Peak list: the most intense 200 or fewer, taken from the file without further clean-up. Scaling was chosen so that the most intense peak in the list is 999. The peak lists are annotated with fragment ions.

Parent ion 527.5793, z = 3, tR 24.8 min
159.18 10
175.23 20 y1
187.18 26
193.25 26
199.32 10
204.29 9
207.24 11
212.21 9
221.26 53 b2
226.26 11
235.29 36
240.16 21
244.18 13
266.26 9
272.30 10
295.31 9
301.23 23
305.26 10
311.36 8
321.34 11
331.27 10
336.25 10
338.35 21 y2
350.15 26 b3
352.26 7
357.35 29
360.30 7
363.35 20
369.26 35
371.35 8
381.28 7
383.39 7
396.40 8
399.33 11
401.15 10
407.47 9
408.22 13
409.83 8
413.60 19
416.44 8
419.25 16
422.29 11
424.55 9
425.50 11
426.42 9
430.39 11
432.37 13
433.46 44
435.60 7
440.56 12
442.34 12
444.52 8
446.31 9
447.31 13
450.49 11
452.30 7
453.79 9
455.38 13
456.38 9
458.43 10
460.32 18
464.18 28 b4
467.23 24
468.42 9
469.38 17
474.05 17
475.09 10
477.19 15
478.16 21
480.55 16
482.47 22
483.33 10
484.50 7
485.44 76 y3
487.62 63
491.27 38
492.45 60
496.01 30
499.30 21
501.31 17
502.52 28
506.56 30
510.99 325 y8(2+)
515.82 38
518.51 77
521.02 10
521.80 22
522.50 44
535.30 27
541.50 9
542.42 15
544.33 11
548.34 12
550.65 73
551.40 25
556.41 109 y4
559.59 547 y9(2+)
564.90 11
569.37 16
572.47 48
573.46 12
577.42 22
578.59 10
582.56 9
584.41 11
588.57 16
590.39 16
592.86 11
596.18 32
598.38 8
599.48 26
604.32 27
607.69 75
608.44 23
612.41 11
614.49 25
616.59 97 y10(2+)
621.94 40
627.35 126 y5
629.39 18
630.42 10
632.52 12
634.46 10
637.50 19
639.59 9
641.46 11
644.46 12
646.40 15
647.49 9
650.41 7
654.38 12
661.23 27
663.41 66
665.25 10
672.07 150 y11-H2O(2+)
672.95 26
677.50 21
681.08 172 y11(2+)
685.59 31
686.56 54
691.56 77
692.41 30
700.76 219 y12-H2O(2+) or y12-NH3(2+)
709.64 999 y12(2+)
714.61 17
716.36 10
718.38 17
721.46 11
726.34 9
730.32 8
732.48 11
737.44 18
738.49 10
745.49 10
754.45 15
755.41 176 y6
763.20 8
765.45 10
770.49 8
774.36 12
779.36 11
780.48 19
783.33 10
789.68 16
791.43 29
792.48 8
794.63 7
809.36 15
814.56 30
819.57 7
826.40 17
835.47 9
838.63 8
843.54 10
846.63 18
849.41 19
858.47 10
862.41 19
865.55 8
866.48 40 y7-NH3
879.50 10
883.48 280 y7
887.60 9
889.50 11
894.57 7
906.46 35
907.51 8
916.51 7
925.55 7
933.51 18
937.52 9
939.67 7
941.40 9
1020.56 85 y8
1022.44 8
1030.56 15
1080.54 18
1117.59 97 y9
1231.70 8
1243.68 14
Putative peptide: YGENPHQQAAFYR [0.99]
Calculated monoisotopic mass: 1579.7168 Da | Error: -0.5 ppm | Bonds covered: 12 of 12 | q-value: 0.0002 | Neutral mass: 1579.716 Da

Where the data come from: Sample conditions: run type: fraction series; organism: Candidatus Nanohaloarchaeum antarcticus with Halorubrum lacusprofundi (enrichment co-culture); material: cells (whole cell protein extract); extract: SDS-PAGE gel slice, in-gel trypsin digest; fraction: gel slice 52-95 kDa. The enzyme used for digestion was trypsin. MS instrument: Orbitrap Fusion Lumos. Low-resolution MS/MS; allow 0.5 m/z on fragment masses.